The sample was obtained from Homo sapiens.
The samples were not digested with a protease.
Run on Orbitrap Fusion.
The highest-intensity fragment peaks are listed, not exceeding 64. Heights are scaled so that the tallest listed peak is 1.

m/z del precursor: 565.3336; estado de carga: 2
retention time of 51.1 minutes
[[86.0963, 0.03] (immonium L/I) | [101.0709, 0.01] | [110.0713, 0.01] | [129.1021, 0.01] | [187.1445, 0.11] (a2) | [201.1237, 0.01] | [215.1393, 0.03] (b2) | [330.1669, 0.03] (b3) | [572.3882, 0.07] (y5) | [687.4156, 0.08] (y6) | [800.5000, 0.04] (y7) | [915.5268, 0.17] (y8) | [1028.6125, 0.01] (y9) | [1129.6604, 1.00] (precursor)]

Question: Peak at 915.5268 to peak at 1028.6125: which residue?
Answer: The gap equals 113.0857 and corresponds to leucine or isoleucine (L/I), which has a residue mass of 113.0841.

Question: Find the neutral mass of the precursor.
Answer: The value is 1128.653 Da, the product of (m/z − 1.00728) and 2.

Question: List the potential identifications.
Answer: TLDIDGVRKI
ID confidence: 95%

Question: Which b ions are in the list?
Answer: b2 and b3.

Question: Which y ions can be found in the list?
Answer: y5, y6, y7, y8 and y9.

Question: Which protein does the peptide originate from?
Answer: Gephyrin (GPHN, Q9NQX3), residues 611 to 620.

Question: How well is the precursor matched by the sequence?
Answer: With a calculated m/z of 565.3324, the error comes to +2.1 ppm.